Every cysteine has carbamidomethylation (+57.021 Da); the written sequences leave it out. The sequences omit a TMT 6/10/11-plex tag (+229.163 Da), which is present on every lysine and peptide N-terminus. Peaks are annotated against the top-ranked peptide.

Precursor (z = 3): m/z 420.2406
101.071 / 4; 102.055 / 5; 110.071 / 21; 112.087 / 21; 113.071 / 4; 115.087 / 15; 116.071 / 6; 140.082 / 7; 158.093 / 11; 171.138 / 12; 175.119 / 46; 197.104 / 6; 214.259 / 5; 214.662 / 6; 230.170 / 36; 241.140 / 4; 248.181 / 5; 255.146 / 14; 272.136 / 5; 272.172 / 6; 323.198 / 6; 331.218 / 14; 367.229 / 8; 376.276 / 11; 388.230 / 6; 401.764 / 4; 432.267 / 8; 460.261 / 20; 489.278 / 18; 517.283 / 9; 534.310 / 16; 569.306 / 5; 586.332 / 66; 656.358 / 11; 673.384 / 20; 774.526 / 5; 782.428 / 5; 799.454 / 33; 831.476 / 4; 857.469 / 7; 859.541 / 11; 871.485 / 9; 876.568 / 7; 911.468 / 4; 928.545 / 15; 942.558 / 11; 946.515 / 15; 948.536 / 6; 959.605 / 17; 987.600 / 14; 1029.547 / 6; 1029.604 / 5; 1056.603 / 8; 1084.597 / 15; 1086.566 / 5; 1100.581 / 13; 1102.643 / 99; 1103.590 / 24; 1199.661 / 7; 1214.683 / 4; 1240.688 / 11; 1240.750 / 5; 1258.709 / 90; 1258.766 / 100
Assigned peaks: 102.055 [immonium E], 112.087 [immonium R-NH3], 158.093 [y1-NH3], 175.119 [y1], 230.170 [intact tag], 272.136 [y2-NH3], 331.218 [b1], 388.230 [y3], 432.267 [a2], 460.261 [b2], 489.278 [y4], 517.283 [b3], 569.306 [y5-NH3], 586.332 [y5], 656.358 [b4-NH3], 673.384 [b4], 782.428 [y7-NH3], 799.454 [y7], 871.485 [b6], 911.468 [y8-NH3], 1056.603 [a8], 1084.597 [b8], 1258.709 [precursor]
ID: TEGRPTVNR, 99%
PTMs: only the fixed ones
Mass error: +0.6 ppm
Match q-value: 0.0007
Species: Homo sapiens
Neutral mass: 1257.700 Da

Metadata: Species sampled: Homo sapiens. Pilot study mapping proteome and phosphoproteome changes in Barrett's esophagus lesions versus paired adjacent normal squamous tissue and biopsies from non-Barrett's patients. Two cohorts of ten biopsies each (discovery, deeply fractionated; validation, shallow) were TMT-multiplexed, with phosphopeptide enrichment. The sample: material: esophageal biopsy; multiplexed: Barrett's esophagus, paired adjacent normal and non-Barrett's control biopsies. The proteins had been digested by trypsin. Measured on Q Exactive HF-X. Processing: isotope clusters collapsed and converted to charge 1; other peaks left as measured.